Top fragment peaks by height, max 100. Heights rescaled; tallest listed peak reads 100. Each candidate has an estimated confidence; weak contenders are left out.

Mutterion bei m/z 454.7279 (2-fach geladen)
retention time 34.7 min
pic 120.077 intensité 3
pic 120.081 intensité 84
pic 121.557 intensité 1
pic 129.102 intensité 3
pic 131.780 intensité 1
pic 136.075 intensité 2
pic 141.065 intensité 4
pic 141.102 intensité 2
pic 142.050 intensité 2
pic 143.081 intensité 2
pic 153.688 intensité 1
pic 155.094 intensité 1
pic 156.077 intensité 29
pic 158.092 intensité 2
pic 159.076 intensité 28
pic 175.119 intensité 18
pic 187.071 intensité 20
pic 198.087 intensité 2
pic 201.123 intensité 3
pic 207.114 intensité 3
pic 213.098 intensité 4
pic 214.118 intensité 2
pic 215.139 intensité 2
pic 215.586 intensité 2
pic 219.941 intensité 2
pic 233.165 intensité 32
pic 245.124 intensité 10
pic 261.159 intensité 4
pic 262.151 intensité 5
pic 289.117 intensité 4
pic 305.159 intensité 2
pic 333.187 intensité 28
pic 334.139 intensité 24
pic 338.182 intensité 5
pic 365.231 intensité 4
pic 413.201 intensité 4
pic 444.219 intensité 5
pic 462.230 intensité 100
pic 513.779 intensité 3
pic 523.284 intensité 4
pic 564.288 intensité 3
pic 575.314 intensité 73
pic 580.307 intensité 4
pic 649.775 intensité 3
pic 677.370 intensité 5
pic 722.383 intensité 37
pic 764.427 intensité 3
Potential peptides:
- DAFIEASR (0.99)
Formula: C39H61N11O14
Protein match: Antibiotic biosynthesis monooxygenase (THSYN_23115, A0A2K8UDI2)
Protein's organism: Candidatus Thiodictyon
Precursor neutral mass: 907.441 Da
Order taken from the database: D1-A2
Fragment annotation: imm F at 120.081; y1-NH3 at 158.092; a2 at 159.076; y1 at 175.119; b2 at 187.071; FI-CO internal at 233.165; y2-NH3 at 245.124; FI internal at 261.159; y2 at 262.151; y3 at 333.187; b3 at 334.139; y4-H2O at 444.219; y4 at 462.230; y5 at 575.314; y6 at 722.383

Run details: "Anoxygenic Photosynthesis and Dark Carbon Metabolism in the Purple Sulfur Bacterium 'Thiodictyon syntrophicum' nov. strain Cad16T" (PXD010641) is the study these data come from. Taxonomy: Candidatus Thiodictyon syntrophicum str. Cad16. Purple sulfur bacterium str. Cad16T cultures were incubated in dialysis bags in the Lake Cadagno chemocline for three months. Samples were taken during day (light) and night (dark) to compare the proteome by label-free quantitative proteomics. The sample: strain: Cad16T; genome: GCA_002813775.1; material: cells from in situ dialysis bag culture; medium: autotrophic Pfennig's medium II; setting: Lake Cadagno chemocline, in situ. Peptides were produced with trypsin as the protease. The fragmentation method was HCD, and the measurements were made on Q Exactive.